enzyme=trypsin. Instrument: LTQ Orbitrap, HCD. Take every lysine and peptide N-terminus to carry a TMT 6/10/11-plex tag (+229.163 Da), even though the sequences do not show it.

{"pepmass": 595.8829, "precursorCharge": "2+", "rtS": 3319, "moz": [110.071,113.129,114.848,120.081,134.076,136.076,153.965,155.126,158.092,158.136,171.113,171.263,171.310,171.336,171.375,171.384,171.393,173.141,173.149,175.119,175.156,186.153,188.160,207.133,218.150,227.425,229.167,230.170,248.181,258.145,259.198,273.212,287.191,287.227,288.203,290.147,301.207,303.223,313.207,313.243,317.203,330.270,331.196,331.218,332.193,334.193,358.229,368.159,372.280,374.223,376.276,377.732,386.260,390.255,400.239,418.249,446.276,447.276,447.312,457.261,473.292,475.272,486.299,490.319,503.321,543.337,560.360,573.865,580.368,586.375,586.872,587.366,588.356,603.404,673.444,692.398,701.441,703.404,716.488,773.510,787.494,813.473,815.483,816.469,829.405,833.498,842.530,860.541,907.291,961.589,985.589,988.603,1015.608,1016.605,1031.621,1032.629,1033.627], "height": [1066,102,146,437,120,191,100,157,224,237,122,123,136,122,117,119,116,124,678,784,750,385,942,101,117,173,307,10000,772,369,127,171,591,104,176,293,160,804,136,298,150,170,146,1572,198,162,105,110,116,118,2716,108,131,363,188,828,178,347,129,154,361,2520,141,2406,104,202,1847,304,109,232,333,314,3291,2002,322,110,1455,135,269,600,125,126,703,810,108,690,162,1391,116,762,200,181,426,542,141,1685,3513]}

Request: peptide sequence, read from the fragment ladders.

Neutral precursor mass: 1189.751 Da, from m/z 595.8829 at charge 2+.

Stepping through the y ions from the C-terminus, beginning from water plus a proton (19.018):
y1 376.276: +357.258 = K(+229.16)
y2 490.319: +114.043 = N
y3 603.404: +113.085 = L/I
y4 716.488: +113.084 = L/I
y5 773.510: +57.022 = G
y6 860.541: +87.031 = S
Interval from the last y ion to the full peptide (MH+): 330.22 = T with the terminal +229.16

b ladder, starting at 1.007 for a proton, read from the N-terminus:
b1 331.218: +330.211 = T with the terminal +229.16
b2 418.249: +87.031 = S
b3 475.272: +57.023 = G
b4 588.356: +113.084 = L/I
b5 701.441: +113.085 = L/I
b6 815.483: +114.042 = N
Last b -> MH+ - H2O (whole peptide): 357.26 = K(+229.16)

matched_peptide = TSGIINK; calculated_mass = 1189.744 Da. Telling L from I takes more than these masses.

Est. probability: 99%
Fragment matches:
mz,ion
376.276,y1
490.319,y2
603.404,y3
716.488,y4
773.510,y5
860.541,y6
331.218,b1
418.249,b2
475.272,b3
588.356,b4
701.441,b5
815.483,b6
473.292,y2-NH3
586.375,y3-NH3
842.530,y6-H2O
400.239,b2-H2O
457.261,b3-H2O
303.223,a1
390.255,a2
447.276,a3
560.360,a4
673.444,a5
586.872,parent-H2O^2
587.366,parent-NH3^2
258.145,int(SGI)
230.170,whole tag